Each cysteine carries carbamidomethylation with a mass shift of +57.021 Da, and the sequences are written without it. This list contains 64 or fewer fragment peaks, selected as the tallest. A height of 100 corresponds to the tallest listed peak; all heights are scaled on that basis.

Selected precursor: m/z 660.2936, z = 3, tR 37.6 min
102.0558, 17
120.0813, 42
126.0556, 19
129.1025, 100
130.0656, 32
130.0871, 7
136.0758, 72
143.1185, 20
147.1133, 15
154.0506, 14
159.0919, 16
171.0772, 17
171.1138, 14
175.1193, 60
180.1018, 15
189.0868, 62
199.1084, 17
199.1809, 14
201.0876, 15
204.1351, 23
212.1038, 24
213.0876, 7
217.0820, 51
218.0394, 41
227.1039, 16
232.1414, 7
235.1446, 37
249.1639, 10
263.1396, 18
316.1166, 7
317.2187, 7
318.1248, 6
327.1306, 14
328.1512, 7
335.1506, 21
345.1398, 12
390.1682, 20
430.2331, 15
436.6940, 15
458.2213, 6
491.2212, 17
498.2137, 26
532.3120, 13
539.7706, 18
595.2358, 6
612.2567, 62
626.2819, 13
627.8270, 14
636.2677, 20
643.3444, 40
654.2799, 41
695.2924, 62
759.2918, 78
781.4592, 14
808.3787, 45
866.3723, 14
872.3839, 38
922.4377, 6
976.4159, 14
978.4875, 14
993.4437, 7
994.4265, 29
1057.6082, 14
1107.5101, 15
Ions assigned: y1 +R at 175.1193 | y2 +C at 335.1506 | y3 +Y at 498.2137 | y4 +N at 612.2567 | y5 +M(ox) at 759.2918 | y6 +I at 872.3839 | y6++ at 436.6940 | b2 +TP at 199.1084 | b3 +E at 328.1512 | b4 +Y at 491.2212 | b5 +Y at 654.2799 | b7 +PN(deam) at 866.3723 | b9 +AG at 994.4265 | b10 +L at 1107.5101 | y2-NH3 at 318.1248 | y4-NH3 at 595.2358 | y5-CH4SO at 695.2924 | y6-CH4SO at 808.3787 | y8-CH4SO at 978.4875 | b5-H2O at 636.2677 | b9-H2O at 976.4159 | a2 at 171.1138 | a5 at 626.2819 | int PEY at 390.1682 | E immonium at 102.0558 | Y immonium at 136.0758
Assignment: TPEYYPN(deam)AGLIM(ox)NYCR - strong, 95%
Matched intensity: 48% | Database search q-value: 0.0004 | From protein: Apolipoprotein(a) (LPA, P08519) | Precursor neutral mass: 1977.859 Da | Order not shown by the fragments: T1-P2, P6-N7, A8-G9

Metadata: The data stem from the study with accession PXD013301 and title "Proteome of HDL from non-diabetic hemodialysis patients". Species: Homo sapiens. The sample: material: HDL from plasma; clinical group: hemodialysis, non-diabetic. The digestion used trypsin. Recorded on Q Exactive.